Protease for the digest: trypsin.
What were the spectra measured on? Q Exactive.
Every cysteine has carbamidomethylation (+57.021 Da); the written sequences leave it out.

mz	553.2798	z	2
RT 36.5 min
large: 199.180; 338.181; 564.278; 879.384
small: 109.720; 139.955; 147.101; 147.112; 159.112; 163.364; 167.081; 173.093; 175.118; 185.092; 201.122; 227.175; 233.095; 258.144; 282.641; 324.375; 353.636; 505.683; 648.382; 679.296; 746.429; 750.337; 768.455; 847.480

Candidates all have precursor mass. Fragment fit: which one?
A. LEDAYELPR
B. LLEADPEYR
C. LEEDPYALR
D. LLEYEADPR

(B)

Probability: 0.99
Identified fragments: y1 = 175.118, a2 = 199.180, b2 = 227.175, y4(2+) = 282.641, y2 = 338.181, y4 = 564.278, y5 = 679.296, y6 = 750.337, y7 = 879.384